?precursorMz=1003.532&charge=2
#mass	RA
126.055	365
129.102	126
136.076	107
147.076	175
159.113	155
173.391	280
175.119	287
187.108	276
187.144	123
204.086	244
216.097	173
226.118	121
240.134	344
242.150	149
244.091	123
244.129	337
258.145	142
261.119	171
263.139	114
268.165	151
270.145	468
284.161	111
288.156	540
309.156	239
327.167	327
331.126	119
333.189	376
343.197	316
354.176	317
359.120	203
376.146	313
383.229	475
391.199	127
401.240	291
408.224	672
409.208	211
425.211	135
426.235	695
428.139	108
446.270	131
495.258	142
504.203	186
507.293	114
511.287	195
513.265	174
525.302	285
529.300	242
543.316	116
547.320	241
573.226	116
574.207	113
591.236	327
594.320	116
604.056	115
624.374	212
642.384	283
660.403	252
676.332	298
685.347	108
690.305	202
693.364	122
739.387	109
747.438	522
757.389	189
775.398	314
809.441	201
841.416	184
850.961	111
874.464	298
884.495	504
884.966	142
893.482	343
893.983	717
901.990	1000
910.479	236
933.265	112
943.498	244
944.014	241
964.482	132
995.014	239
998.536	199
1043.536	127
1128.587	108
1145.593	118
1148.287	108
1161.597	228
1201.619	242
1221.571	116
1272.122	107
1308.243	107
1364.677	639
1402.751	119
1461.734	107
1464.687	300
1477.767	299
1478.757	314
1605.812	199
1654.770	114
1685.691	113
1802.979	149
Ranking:
1. SVTLQIYN[HexNAc]HSLTLSAR, 90%
Calculated mass: 2005.0480 Da; Intensity explained: 33%; Measured neutral mass: 2005.049 Da
Peak assignments: 175.119 y1; 333.189 y3; 446.270 y4; 547.320 y5; 660.403 y6; 747.438 y7; 884.495 y8; 1201.619 y9; 1364.677 y10; 1477.767 y11; 739.387 y11(2+); 1605.812 y12; 910.479 y14(2+); 187.108 b2; 288.156 b3; 401.240 b4; 529.300 b5; 642.384 b6; 850.961 y13-H2O(2+); 270.145 b3-H2O; 383.229 b4-H2O; 511.287 b5-H2O; 624.374 b6-H2O; 159.113 a2; 995.014 p-NH3(2+); 343.197 TLQ internal; 136.076 Imm-Y

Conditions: Recorded for this sample: organism: human gut microbiota; material: fecal microbes (stool). Protein digestion was performed with trypsin. Fragmentation: HCD; instrument: Orbitrap Fusion.